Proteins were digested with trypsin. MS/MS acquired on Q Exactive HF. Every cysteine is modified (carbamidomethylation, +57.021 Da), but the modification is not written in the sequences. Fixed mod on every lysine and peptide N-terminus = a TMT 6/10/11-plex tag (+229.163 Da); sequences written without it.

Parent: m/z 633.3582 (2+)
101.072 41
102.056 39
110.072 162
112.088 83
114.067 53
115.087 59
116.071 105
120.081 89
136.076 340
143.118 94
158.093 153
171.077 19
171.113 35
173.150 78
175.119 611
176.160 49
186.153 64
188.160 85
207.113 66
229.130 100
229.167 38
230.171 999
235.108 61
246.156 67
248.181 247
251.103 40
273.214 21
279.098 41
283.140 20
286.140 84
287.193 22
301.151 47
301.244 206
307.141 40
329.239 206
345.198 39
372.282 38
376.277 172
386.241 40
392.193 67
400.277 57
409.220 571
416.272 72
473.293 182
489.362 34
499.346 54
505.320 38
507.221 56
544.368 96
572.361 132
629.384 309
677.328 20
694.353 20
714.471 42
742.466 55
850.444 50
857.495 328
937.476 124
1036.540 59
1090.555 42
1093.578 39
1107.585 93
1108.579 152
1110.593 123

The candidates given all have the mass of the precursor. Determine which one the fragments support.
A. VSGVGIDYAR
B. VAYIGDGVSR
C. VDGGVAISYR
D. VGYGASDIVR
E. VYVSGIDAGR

A: VSGVGIDYAR. Matches (b and y ions) = 13 for A, 4 for B, 3 for C, 3 for D and 3 for E.

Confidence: 0.99
Peak assignments: 112.088 = imm. R-17; 136.076 = imm. Y; 143.118 = internal-GI-28; 158.093 = y1-17; 171.113 = internal-GI; 175.119 = y1; 207.113 = internal-YA-28; 229.130 = y2-17; 230.171 = intact tag; 235.108 = internal-YA; 246.156 = y2; 251.103 = internal-DY-28; 279.098 = internal-DY; 286.140 = internal-GID; 301.151 = internal-SGVG; 301.244 = a1; 329.239 = b1; 392.193 = y3-17; 409.220 = y3; 416.272 = b2; 473.293 = b3; 507.221 = y4-17; 544.368 = a4; 572.361 = b4; 629.384 = b5; 677.328 = y6-17; 694.353 = y6; 714.471 = a6; 742.466 = b6; 850.444 = y8; 857.495 = b7; 937.476 = y9